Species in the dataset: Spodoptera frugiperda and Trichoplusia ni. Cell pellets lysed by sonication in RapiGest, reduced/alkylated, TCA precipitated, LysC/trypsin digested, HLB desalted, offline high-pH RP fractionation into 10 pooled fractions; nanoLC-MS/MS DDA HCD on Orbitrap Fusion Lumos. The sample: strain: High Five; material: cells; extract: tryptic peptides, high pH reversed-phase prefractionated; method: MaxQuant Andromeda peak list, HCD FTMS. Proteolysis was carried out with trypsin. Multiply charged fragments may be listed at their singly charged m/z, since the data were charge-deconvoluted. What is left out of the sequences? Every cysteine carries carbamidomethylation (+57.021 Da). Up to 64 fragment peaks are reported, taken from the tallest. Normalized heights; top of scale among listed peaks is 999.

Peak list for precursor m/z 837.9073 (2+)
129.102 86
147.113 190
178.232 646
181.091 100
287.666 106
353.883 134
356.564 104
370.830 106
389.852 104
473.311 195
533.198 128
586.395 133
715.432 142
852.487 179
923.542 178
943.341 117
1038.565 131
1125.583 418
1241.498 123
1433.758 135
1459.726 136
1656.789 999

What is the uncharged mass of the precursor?
With 1.00728 as the proton mass, (m/z − 1.00728) × 2 = 1673.800 Da.

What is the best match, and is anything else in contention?
QSGNYSDAHELGLGVK (prob. 99%)

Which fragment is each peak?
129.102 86 y1-H2O
147.113 190 y1
178.232 646 ?
181.091 100 ?
287.666 106 ?
353.883 134 ?
356.564 104 ?
370.830 106 ?
389.852 104 ?
473.311 195 y5
533.198 128 b5-NH3
586.395 133 y6
715.432 142 y7
852.487 179 y8
923.542 178 y9
943.341 117 b9-NH3
1038.565 131 y10
1125.583 418 y11
1241.498 123 b12-H2O
1433.758 135 ?
1459.726 136 y14
1656.789 999 ?

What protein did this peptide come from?
Protein max (LOC118275464, A0A9R0EPV5, Spodoptera frugiperda), residues 129 to 144 (shared; other genes: 1).

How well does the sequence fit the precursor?
Error in ppm: -0.5 (calculated m/z 837.9077).